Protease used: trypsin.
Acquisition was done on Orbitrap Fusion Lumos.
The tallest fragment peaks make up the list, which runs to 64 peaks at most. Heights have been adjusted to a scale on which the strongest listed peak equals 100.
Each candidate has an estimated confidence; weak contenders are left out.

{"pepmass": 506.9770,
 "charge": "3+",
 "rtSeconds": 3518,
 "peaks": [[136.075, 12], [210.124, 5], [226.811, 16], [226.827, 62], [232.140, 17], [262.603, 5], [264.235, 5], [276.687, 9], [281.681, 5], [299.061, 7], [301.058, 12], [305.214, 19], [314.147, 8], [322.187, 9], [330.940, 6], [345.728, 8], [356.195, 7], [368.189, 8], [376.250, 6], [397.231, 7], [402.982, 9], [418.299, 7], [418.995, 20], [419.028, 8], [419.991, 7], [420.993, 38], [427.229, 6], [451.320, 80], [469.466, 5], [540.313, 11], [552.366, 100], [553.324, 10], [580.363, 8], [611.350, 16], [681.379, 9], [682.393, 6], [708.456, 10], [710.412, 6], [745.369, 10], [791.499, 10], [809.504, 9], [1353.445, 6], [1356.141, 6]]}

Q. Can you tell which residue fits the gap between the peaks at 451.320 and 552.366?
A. For a gap of 101.046, the match is threonine (T), with residue mass 101.048.

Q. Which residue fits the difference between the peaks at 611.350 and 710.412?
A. It works out to 99.062, which fits valine (V) (residue mass 99.068).

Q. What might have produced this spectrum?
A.
  ALIQNAVTGVTK(+304.21), 99%

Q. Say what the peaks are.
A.
- 276.687: y2++
- 305.214: whole tag
- 314.147: internal-QNA
- 345.728: y4-H2O++
- 356.195: internal-IQN
- 427.229: internal-IQNA
- 451.320: y1+
- 540.313: b5+
- 552.366: y2+
- 611.350: b6+
- 708.456: y4+
- 710.412: b7+
- 791.499: y5-H2O+
- 809.504: y5+

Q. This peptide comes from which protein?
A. Large ribosomal subunit protein uL6 (rplF, Q6MJ27), residues 71 to 82.

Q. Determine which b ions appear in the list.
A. b5, b6 and b7.